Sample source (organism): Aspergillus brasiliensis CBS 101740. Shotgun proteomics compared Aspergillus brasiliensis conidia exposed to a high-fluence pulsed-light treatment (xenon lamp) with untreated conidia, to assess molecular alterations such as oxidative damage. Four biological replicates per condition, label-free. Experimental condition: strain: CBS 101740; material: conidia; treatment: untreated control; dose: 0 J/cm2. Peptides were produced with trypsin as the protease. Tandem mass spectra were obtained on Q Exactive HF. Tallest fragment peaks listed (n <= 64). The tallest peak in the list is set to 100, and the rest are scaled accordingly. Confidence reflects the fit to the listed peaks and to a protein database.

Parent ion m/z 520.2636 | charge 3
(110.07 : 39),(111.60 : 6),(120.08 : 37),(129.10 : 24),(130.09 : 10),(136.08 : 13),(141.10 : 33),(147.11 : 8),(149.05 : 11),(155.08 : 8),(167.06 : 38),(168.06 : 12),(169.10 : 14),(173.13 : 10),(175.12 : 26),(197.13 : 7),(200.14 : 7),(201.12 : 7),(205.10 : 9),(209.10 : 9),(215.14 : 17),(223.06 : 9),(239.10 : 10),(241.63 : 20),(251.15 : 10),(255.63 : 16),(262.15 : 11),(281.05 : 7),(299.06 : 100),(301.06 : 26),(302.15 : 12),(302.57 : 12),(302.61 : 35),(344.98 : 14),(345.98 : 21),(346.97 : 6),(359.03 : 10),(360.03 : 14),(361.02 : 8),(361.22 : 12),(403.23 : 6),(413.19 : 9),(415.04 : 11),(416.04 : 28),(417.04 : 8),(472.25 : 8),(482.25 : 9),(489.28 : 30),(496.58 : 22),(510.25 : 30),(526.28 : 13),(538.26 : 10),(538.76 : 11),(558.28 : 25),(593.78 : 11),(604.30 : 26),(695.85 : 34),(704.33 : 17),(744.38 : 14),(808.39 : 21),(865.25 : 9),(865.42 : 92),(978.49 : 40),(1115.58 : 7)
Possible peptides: {"APGFAHLGGFDQVSR": 0.99}
Elemental formula: C70H103N21O20
Calculated monoisotopic mass: 1557.7688 Da
Error: +0.1 ppm
Bonds covered: 11 of 14
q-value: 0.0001
Protein match: NADH-quinone oxidoreductase subunit D domain-containing protein (ASPBRDRAFT_116210, A0A1L9UXA8)
Location: 439-453
Observed mass: 1557.769 Da
Annotation: 110.07 (imm. H) | 120.08 (imm. F) | 141.10 (a2) | 169.10 (b2) | 175.12 (y1) | 262.15 (y2) | 302.15 (internal-PGF) | 361.22 (y3) | 413.19 (internal-GFAH) | 472.25 (y4-NH3) | 489.28 (y4) | 496.58 (y14^3) | 510.25 (internal-PGFAH) | 558.28 (y10^2) | 604.30 (y5) | 695.85 (y13^2) | 744.38 (y14^2) | 808.39 (y7) | 865.42 (y8) | 978.49 (y9)